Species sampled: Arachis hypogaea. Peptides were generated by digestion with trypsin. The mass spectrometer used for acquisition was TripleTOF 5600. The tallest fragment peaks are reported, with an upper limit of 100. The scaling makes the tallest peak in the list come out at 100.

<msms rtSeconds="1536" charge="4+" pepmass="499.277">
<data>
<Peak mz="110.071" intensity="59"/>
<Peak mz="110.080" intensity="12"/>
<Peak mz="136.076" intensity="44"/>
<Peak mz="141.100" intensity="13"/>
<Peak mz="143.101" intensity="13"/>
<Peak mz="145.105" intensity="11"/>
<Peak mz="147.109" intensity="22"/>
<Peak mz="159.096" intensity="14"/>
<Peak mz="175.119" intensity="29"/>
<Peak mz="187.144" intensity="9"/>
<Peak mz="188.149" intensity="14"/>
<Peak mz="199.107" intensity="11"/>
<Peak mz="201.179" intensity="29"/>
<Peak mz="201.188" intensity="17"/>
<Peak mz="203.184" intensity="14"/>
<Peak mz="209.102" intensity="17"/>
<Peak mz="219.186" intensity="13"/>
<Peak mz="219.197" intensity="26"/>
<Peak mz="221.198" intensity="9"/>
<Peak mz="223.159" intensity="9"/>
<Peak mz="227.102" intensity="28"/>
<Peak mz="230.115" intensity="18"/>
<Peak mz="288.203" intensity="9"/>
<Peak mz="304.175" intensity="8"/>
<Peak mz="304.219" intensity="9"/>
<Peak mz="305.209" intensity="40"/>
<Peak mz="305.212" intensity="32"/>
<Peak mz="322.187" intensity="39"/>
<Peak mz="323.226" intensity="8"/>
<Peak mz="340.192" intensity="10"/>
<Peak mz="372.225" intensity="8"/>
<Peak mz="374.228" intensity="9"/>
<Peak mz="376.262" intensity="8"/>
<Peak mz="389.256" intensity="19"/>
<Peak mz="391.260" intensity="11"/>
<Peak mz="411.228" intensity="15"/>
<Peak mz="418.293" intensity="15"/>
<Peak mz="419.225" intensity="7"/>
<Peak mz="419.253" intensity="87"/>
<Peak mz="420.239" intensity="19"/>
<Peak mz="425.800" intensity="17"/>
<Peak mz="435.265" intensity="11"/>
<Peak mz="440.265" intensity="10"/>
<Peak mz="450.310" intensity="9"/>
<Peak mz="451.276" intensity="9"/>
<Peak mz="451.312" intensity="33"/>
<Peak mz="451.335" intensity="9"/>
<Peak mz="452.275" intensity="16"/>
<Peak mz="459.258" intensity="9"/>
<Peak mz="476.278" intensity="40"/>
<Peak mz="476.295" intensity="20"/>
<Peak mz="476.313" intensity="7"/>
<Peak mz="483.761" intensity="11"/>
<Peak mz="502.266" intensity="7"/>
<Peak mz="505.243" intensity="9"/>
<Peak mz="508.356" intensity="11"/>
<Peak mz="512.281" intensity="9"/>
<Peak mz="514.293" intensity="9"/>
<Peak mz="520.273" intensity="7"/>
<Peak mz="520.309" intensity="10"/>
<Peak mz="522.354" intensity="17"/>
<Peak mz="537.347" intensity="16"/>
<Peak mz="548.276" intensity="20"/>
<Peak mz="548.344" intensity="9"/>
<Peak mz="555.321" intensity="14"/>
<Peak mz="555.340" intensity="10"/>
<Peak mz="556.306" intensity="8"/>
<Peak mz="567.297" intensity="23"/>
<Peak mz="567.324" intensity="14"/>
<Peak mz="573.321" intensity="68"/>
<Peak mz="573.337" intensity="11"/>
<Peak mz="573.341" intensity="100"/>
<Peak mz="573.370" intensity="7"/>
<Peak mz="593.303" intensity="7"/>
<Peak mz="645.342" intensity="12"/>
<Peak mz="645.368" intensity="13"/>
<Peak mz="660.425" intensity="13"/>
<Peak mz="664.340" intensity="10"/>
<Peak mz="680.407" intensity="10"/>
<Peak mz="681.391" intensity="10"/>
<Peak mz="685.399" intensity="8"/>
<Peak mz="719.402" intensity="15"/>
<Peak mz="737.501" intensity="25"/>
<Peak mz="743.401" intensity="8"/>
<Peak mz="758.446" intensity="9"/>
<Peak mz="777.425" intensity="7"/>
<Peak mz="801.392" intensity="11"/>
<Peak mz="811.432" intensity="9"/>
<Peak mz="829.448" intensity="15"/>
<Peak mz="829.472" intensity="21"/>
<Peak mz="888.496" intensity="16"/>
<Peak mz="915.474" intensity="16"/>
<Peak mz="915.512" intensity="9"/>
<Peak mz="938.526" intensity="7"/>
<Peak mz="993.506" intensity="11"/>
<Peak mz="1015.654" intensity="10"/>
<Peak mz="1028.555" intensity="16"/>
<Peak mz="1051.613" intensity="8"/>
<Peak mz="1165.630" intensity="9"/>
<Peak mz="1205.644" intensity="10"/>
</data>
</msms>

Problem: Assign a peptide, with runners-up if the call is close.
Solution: {"[iTRAQ8plex]-NPELAHILNDPSTLR": 0.99}

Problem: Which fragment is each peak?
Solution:
* 419.253 = b1
* 110.071 = imm(H)
* 476.278 = y4
* 322.187 = int LAH
* 305.212 = cleaved tag
* 175.119 = y1
* 829.472 = b5
* 389.256 = y3
* 915.474 = y8
* 1028.555 = y9
* 555.321 = y5-H2O
* 645.368 = b9-NH3 2+
* 645.342 = b3
* 391.260 = a1
* 573.337 = y5
* 483.761 = b6 2+
* 288.203 = y2
* 1165.630 = y10
* 758.446 = b4
* 459.258 = y4-NH3
* 556.306 = y5-NH3
* 372.225 = y3-NH3

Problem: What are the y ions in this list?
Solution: y1, y2, y3, y4, y5, y8, y9 and y10.

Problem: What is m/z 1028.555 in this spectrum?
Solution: Identity of m/z 1028.555: y9 - the last 9 residues (ILNDPSTLR), charge 1+.